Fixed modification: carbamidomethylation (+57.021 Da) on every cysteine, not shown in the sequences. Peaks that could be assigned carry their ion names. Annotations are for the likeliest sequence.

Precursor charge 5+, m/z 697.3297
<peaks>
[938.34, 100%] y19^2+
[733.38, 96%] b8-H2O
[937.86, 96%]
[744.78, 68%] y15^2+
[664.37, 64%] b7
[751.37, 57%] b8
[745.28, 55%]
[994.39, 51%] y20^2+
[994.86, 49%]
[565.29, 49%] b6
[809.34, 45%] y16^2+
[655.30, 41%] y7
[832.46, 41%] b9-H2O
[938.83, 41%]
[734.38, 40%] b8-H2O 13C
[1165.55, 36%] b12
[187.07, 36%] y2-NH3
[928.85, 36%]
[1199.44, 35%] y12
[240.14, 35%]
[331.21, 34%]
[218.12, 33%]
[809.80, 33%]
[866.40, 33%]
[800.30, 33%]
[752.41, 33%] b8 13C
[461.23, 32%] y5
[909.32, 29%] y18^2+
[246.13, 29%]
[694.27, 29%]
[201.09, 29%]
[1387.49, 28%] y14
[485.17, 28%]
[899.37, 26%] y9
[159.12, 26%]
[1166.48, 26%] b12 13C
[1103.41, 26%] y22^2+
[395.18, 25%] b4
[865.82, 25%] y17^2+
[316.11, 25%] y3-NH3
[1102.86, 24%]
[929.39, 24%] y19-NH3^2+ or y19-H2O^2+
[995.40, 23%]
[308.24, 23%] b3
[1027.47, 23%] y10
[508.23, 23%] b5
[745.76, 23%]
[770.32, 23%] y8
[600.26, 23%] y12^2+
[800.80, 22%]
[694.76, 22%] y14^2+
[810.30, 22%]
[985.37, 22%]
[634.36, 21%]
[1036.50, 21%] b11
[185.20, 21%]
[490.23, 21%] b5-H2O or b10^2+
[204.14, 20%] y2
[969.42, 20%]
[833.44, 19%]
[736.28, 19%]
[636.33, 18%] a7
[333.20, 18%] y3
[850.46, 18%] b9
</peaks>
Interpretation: VAHSIGVSVEGELGCLGSLETGMGDKEDGHGAEGK (99%)
Molecular formula: C143H232N42O55S2
Monoisotopic mass: 3481.6090 Da
Cleavages seen: 25 of 34
From protein: Fructose-1,6-bisphosphate aldolase (Tery_4099, Q10XB7)
Location: 131-165
Measured neutral mass: 3481.612 Da

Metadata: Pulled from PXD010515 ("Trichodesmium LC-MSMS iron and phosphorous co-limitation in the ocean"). Species sampled: Trichodesmium erythraeum IMS101. Protease for the digest: trypsin. The measurements were made on Orbitrap Fusion. Fragments were measured at unit resolution, so match them within 0.5 m/z.